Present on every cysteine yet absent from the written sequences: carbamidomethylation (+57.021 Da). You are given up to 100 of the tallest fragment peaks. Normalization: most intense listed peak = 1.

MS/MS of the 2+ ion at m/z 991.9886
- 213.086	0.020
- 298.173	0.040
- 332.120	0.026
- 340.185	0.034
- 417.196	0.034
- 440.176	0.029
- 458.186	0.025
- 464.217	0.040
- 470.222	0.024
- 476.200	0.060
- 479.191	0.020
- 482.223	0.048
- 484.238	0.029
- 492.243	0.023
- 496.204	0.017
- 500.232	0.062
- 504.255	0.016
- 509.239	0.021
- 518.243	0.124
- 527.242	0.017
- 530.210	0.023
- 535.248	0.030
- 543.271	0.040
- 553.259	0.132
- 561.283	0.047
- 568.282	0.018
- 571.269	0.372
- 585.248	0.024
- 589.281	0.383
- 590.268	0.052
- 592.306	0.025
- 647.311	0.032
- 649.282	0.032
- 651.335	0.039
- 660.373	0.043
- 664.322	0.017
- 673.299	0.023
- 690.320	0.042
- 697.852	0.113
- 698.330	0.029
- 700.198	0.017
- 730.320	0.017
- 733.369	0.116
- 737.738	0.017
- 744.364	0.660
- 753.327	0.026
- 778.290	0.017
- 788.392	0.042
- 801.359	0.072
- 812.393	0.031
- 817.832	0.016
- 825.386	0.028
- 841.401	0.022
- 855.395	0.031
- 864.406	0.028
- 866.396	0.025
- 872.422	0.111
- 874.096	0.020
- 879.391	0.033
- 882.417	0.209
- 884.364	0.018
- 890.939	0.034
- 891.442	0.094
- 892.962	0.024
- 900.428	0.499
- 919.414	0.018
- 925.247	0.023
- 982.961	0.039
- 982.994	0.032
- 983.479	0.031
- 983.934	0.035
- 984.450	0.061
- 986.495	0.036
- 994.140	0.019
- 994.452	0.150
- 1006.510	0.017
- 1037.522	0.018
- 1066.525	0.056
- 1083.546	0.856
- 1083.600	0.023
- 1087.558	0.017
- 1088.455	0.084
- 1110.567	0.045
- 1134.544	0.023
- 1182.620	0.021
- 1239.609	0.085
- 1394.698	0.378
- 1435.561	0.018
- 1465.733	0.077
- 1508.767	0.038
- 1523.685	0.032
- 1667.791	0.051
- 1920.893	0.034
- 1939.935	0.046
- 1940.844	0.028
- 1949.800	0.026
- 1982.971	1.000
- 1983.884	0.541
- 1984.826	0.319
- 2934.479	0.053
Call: TTLSDAPDVPLEPWNEAK [very high]
Molecular formula: C88H135N21O31
Monoisotopic mass: 1981.9633 Da
Matched intensity: 64%
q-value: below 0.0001
Precursor neutral mass: 1981.963 Da
What each peak is:
precursor: 1982.971
y9: 1083.546
y6: 744.364
b9: 900.428
b6: 589.281
y12: 1394.698
b6-H2O: 571.269
b9-H2O: 882.417
b5: 518.243
y13^2: 733.369
y12^2: 697.852
b12: 1239.609
y13: 1465.733
b8: 801.359
b5-H2O: 500.232
y9-NH3: 1066.525
y15: 1667.791
b11: 1110.567
b3-H2O: 298.173
int. PDVPLE: 651.335
y8: 986.495
int. PLE: 340.185
y16^2: 890.939
int. TLSD: 417.196
y5: 647.311
precursor-H2O^2: 982.994
y7-H2O: 855.395
precursor-NH3^2: 983.479
y15-H2O^2: 825.386
y10: 1182.620
int. PD: 213.086

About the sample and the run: The protein sample was treated with trypsin for digestion. Acquired on timsTOF Pro.